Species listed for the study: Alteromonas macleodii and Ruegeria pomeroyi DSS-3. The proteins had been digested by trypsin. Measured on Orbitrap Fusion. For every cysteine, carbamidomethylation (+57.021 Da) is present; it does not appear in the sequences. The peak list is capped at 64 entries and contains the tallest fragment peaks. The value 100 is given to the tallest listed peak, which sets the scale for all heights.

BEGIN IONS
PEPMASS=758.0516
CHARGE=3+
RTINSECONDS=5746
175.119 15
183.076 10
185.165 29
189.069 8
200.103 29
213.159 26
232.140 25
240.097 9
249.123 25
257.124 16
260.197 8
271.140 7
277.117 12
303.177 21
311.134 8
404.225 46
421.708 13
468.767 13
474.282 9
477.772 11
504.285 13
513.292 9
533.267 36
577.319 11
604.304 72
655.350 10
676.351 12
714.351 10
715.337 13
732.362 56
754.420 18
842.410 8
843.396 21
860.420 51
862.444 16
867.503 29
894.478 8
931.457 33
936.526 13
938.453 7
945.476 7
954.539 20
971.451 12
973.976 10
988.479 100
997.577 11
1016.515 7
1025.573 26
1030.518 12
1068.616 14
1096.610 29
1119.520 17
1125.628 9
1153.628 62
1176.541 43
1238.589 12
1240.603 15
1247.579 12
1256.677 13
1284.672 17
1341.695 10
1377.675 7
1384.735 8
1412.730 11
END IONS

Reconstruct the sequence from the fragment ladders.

Converting the precursor at m/z 758.0516 (3+) to neutral mass gives 2271.133 Da.

Stepping through the y ions from the C-terminus, beginning from water plus a proton (19.018):
y1 175.119: +156.101 = R
y2 232.140: +57.021 = G
y3 303.177: +71.037 = A
y4 404.225: +101.048 = T
y5 533.267: +129.042 = E
y6 604.304: +71.037 = A
y7 732.362: +128.058 = Q
y8 860.420: +128.058 = Q
y9 931.457: +71.037 = A
y10 988.479: +57.022 = G
y11 1119.520: +131.041 = M
y12 1176.541: +57.021 = G
y13 1247.579: +71.038 = A
Remainder from the last y ion to MH+: 1024.56 = a gap, left open

With a proton (1.007) as the starting point, the b ladder from the N-terminus reads:
b2 200.103: +199.096 = a gap that could be A + Q
b3 271.140: +71.037 = A
b? 655.350: +384.210 = a gap, left open
b? 754.420: +99.070 = V
b? 867.503: +113.083 = L/I
b? 954.539: +87.036 = S
b? 1025.573: +71.034 = A
b? 1096.610: +71.037 = A
b? 1153.628: +57.018 = G
b? 1284.672: +131.044 = M
b? 1341.695: +57.023 = G
b? 1412.730: +71.035 = A

Partial sequence: [199.096]A[384.210]VLSAAGMGAQQAETAGR. Read L as L or I.

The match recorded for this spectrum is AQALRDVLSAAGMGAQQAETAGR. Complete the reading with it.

199.096: AQ, 199.096 by calculation
384.210: LRD, 384.212 by calculation
Its calculated mass is 2271.139 Da, and the precursor gives 2271.133.

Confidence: secure, 99%
Annotation: 175.119: y1, 183.076: b2-NH3, 185.165: VL-CO internal, 189.069: GM internal, 200.103: b2, 213.159: VL internal, 232.140: y2, 257.124: QQ internal, 271.140: b3, 303.177: y3, 404.225: y4, 421.708: y8-H2O++, 468.767: b9-H2O++, 477.772: b9++, 504.285: b10-H2O++, 513.292: b10++, 533.267: y5, 577.319: b12++, 604.304: y6, 655.350: b6, 714.351: y7-H2O, 715.337: y7-NH3, 732.362: y7, 754.420: b7, 842.410: y8-H2O, 843.396: y8-NH3, 860.420: y8, 867.503: b8, 931.457: y9, 936.526: b9-H2O, 954.539: b9, 971.451: y10-NH3, 988.479: y10, 997.577: a10, 1025.573: b10, 1068.616: a11, 1096.610: b11, 1119.520: y11, 1153.628: b12, 1176.541: y12, 1247.579: y13, 1256.677: a13, 1284.672: b13, 1341.695: b14, 1384.735: a15, 1412.730: b15